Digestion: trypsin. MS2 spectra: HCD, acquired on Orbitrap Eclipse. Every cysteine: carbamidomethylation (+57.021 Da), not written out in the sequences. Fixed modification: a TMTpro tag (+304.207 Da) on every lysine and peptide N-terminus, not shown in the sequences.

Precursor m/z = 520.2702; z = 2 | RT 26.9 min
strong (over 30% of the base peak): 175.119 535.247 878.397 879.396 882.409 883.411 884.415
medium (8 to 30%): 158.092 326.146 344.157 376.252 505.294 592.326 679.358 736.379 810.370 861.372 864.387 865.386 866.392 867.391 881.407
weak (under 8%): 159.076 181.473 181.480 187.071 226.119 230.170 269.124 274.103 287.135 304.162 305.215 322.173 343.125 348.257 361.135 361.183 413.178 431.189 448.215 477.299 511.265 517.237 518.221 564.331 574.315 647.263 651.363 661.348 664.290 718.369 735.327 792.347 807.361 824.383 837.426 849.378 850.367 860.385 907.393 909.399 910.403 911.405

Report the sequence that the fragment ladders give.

The precursor ion (m/z 520.2702, charge 2+) has a neutral mass of 1038.526 Da.

Here is the y series, read from the C-terminus and starting from water plus a proton (19.018):
y1 175.119: +156.101 = R
y2 304.162: +129.043 = E
y3 361.183: +57.021 = G
y4 448.215: +87.032 = S
y5 535.247: +87.032 = S
y6 664.290: +129.043 = E
Mass difference, last y ion to MH+: 375.24 = A with the terminal +304.21

b fragments, read from the N-terminus, starting with one proton (1.007):
b1 376.252: +375.245 = A with the terminal +304.21
b2 505.294: +129.042 = E
b3 592.326: +87.032 = S
b4 679.358: +87.032 = S
b5 736.379: +57.021 = G
From the end of the b ladder to the whole peptide (MH+, less water): 285.14 = possibly E + R, or V + W

The match is the peptide AESSGER. Its calculated mass is 1038.527 Da.

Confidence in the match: high
Explained peaks:
175.119 → y1
535.247 → y5
158.092 → y1-NH3
505.294 → b2
376.252 → b1
736.379 → b5
592.326 → b3
344.157 → y3-NH3
679.358 → b4
448.215 → y4
431.189 → y4-NH3
664.290 → y6
361.183 → y3
518.221 → y5-NH3
517.237 → y5-H2O
287.135 → y2-NH3
574.315 → b3-H2O
651.363 → a4
511.265 → p-H2O(2+)
274.103 → SGE internal
348.257 → a1
305.215 → whole tag
361.135 → ESSG internal
661.348 → b4-H2O
477.299 → a2
304.162 → y2
647.263 → y6-NH3
718.369 → b5-H2O
564.331 → a3